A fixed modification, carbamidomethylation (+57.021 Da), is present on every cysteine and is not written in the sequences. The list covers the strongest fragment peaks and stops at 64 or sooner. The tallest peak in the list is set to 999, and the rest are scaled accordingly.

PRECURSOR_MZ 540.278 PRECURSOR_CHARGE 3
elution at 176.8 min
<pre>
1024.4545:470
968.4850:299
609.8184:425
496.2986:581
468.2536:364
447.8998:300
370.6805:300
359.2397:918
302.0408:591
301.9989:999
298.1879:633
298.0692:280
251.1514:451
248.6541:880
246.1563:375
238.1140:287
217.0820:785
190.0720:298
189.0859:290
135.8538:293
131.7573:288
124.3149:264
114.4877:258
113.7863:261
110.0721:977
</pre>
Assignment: SELAHLEEDVHLAR [0.99]
Mods: none
Chemical formula: C69H111N21O24
Cleavages seen: 7 of 13
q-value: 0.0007
From protein: Myomesin-2 (MYOM2, P54296)
Protein positions: 106-119
Protein's organism: Homo sapiens
Measured neutral mass: 1617.812 Da
Cleavage: one end was not made by the enzyme
Order not shown by the fragments: S1-E2, L3-A4, H5-L6, E7-D9, A13-R14
Peak labels:
| m/z | ion |
|---|---|
| 110.0721 | H immonium |
| 189.0859 | a2 |
| 217.0820 | b2 |
| 246.1563 | y2 |
| 248.6541 | y4 2+ |
| 251.1514 | internal HL |
| 298.1879 | y5 2+ |
| 359.2397 | y3 |
| 468.2536 | y12 3+ |
| 496.2986 | y4 |
| 609.8184 | y10 2+ |
| 968.4850 | y8 |
| 1024.4545 | b9 |

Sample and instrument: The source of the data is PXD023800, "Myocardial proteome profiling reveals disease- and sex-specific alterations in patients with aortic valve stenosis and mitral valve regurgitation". The material is from Homo sapiens. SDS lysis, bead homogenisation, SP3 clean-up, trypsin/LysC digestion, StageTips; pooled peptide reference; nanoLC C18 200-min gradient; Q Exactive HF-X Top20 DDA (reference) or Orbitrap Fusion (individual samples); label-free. Conditions of this sample: run type: pooled QC; method: Q Exactive HF-X, label-free data-dependent acquisition, unfractionated. The digestion used trypsin. Tandem mass spectra were obtained by HCD.